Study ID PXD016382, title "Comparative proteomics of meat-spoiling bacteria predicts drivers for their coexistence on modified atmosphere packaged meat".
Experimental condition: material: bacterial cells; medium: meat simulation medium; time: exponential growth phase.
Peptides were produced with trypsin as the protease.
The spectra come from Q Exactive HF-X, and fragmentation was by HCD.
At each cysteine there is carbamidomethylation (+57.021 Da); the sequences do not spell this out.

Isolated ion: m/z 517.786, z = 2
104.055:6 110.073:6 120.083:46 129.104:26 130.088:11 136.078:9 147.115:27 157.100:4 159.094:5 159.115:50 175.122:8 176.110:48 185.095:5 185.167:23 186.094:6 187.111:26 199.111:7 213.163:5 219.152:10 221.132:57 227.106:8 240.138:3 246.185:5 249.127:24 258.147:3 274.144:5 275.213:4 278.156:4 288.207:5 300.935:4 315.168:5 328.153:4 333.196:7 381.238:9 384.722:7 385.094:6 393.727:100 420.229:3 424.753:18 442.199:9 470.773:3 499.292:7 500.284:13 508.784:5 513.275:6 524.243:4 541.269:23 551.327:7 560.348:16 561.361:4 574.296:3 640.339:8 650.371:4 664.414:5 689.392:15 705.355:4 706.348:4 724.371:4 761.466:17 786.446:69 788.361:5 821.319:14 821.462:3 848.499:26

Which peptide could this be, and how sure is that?
FTPETNVVK (confident)

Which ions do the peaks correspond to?
120.083 → imm F
129.104 → y1-H2O
130.088 → y1-NH3
147.115 → y1
199.111 → int TP
221.132 → a2
227.106 → int PE
246.185 → y2
249.127 → b2
315.168 → int TNV
328.153 → int TPE
384.722 → y7-H2O(2+)
393.727 → y7(2+)
442.199 → int PETN
508.784 → precursor-H2O(2+)
541.269 → int PETNV
560.348 → y5
640.339 → int PETNVV
689.392 → y6
786.446 → y7

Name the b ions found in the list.
b2.

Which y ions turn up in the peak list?
y1, y2, y5, y6 and y7.

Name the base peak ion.
The peak at m/z 393.727 is assigned to y7(2+), which represents the last 7 residues (PETNVVK), charge 2+.

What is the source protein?
M20/M25/M40 family metallo-hydrolase (RAK27_06580, A0AAW9K1W3, Carnobacterium maltaromaticum), residues 293 to 301.